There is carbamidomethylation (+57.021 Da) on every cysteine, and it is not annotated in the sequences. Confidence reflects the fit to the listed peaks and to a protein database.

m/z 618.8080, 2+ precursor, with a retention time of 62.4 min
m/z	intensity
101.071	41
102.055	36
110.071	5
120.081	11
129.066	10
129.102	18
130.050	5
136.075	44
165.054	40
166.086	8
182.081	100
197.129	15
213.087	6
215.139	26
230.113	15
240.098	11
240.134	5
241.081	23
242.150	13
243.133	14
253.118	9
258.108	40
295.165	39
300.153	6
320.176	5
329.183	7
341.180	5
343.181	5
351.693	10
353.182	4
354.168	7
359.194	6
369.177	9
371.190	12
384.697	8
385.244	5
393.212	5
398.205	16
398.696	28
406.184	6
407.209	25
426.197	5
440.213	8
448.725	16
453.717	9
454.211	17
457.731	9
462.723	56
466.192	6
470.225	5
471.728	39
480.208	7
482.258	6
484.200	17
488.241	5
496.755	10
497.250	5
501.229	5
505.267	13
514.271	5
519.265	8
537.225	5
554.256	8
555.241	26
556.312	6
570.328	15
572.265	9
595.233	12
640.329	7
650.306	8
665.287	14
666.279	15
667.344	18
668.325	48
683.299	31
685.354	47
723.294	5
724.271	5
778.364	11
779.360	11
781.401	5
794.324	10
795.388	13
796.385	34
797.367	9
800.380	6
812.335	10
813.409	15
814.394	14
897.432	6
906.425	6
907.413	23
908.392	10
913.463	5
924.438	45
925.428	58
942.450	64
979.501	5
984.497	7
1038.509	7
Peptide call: QEKDALQEIY [high, 99%]
Calculated mass: 1235.6034 Da
Share of listed intensity explained: 63%
Cleavages seen: 7 of 9
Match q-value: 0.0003
Source protein: 1-acyl-sn-glycerol-3-phosphate acyltransferase gamma (AGPAT3, Q9NRZ7)
Protein positions: 279-288
Order not fixed by the main ion series: Q1-E2, K3-D4
Annotated peaks: 101.071: a1, 102.055: immonium E, 136.075: immonium Y, 182.081: y1, 215.139: EI-CO internal, 230.113: a2, 240.098: b2-H2O, 241.081: b2-NH3, 242.150: LQ internal, 243.133: EI internal, 258.108: b2, 295.165: y2, 300.153: DAL internal, 343.181: b6 2+, 353.182: LQE-H2O internal, 369.177: b3-NH3, 371.190: LQE internal, 398.205: b7-H2O 2+, 398.696: b7-NH3 2+, 407.209: b7 2+, 462.723: b8-H2O 2+, 471.728: b8 2+, 484.200: b4-NH3, 501.229: b4, 519.265: b9-H2O 2+, 554.256: b5-H2O, 555.241: b5-NH3, 572.265: b5, 667.344: b6-H2O, 668.325: b6-NH3, 685.354: b6, 796.385: b7-NH3, 813.409: b7, 924.438: b8-H2O, 925.428: b8-NH3, 942.450: b8, 979.501: y8, 1038.509: b9-NH3

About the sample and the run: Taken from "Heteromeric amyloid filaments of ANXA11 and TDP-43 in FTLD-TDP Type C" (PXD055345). This one is from Homo sapiens. The sample: material: prefrontal cortex, sarkosyl-insoluble filament extract; clinical group: FTLD-TDP type C; extract: sarkosyl-insoluble, chymotrypsin digest; fraction: 1. Protein digestion was performed with chymotrypsin. Instrument: Q Exactive Plus (fragmentation by HCD).